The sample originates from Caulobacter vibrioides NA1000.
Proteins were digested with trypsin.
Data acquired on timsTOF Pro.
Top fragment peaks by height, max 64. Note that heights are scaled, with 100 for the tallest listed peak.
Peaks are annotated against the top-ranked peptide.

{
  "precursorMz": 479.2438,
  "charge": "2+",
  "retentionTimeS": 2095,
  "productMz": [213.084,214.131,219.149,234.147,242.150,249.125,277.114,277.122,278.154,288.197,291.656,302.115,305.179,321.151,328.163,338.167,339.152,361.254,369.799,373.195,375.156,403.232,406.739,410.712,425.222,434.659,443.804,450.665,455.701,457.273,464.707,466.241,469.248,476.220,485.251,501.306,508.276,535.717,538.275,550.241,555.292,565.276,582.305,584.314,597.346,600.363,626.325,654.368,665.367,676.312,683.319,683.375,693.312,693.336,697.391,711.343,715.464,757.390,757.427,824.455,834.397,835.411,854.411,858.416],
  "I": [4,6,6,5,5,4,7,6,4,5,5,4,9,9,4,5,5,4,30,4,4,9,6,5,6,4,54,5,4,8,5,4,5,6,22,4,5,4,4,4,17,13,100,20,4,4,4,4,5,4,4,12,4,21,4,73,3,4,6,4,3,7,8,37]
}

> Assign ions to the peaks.
y3 (485.251); y4 (582.305); y4^2 (291.656); y5 (711.343); y6 (858.416); y4-NH3 (565.276); y5-H2O (693.336); a2 (219.149)

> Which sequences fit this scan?
VFEPFYR
Probability correct: 98%
Other possibilities: none

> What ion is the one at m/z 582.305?
The peak at m/z 582.305 is assigned to y4, which represents the last 4 residues (PFYR), charge 1+.

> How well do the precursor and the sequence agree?
The deviation from the calculated m/z of 479.2451 is -2.7 ppm.

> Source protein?
histidine kinase (CCNA_01239, A0A0H3C621), residues 421 to 427.

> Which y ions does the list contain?
y3, y4, y5 and y6.